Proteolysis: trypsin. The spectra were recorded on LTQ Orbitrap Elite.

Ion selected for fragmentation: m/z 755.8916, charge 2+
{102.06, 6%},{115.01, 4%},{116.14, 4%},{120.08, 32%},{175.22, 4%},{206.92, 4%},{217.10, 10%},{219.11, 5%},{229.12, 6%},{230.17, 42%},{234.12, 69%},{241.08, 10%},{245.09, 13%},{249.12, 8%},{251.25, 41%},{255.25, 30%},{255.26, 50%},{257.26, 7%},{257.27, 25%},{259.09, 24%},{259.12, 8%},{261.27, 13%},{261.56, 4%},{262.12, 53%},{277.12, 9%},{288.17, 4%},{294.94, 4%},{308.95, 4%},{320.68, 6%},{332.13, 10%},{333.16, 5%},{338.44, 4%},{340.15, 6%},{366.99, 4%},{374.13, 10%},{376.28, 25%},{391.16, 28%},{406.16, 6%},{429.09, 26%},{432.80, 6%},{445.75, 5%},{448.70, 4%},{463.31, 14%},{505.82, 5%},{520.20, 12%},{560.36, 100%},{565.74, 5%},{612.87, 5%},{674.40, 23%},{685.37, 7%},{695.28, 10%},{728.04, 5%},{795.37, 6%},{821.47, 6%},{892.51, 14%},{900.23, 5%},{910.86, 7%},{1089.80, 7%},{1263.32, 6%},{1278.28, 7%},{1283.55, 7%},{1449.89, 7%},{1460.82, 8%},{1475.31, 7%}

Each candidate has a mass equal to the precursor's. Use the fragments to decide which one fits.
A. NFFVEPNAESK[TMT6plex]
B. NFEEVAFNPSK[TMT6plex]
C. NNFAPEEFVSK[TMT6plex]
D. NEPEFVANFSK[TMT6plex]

The peptide is NFEEVAFNPSK[TMT6plex] (B). Matches among the b and y ions: 3 for A, 9 for B, 2 for C and 2 for D.

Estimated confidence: 99%
Marked peaks: {"102.06": "imm(E)", "120.08": "imm(F)", "219.11": "internal-AF", "229.12": "internal-EV", "230.17": "tag ion", "234.12": "a2", "241.08": "internal-EE-H2O", "245.09": "b2-NH3", "249.12": "internal-FE-CO", "259.09": "internal-EE", "262.12": "b2", "277.12": "internal-FE", "333.16": "internal-AFN", "374.13": "b3-NH3", "376.28": "y1", "391.16": "b3", "406.16": "internal-FEE", "463.31": "y2", "520.20": "b4", "560.36": "y3", "674.40": "y4", "821.47": "y5", "892.51": "y6"}